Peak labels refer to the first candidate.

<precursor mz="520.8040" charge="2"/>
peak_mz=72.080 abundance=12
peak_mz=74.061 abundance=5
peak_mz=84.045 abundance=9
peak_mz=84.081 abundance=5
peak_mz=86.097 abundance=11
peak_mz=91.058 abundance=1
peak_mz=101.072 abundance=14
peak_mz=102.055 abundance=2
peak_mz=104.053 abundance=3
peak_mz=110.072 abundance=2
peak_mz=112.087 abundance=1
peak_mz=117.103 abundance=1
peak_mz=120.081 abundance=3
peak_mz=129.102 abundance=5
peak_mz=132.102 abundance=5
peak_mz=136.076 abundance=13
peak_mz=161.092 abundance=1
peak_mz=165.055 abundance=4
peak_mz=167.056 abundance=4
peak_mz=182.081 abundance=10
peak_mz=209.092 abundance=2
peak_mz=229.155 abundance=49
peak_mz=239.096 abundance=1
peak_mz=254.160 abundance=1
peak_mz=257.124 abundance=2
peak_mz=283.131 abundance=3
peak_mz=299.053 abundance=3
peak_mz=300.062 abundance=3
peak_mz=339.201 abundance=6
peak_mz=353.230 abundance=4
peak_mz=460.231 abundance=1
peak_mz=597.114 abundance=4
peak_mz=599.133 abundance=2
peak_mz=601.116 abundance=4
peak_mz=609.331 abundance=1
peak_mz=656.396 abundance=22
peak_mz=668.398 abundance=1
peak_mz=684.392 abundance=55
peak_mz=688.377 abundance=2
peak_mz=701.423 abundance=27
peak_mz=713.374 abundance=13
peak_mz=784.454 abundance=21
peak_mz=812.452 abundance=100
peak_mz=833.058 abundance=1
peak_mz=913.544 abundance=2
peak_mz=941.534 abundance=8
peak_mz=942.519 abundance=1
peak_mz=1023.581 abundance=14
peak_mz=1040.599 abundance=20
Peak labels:
| m/z | ion |
|---|---|
| 812.452 | b7 |
| 684.392 | b6 |
| 229.155 | y2 |
| 656.396 | a6 |
| 784.454 | a7 |
| 1040.599 | precursor |
| 101.072 | immonium Q |
| 72.080 | immonium V |
| 86.097 | immonium L/I |
| 84.045 | immonium Q-17 |
| 941.534 | y8 |
| 339.201 | y3-18 |
| 132.102 | y1 |
| 353.230 | b3 |
| 688.377 | y6 |
| 110.072 | immonium H |
| 460.231 | internal PPHQ |
| 254.160 | internal PR |
| 112.087 | immonium R-17 |
Peptide matches:
  VPRPPHQPL (0.99)
Mods: none | Monoisotopic mass: 1039.5927 Da | Mass error: +0.7 ppm | Share of listed intensity explained: 71% | Cleavages seen: 5 of 8 | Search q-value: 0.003 | Protein's organism: Homo sapiens | Residues whose order the peaks leave open: P2-R3, P4-H6

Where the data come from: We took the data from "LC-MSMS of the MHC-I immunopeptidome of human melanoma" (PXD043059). Derived from Homo sapiens. Conditions of this sample: extract: MHC class I immunoprecipitated peptides. Digestion protocol: none (no protease). Analysis was carried out on orbitrap.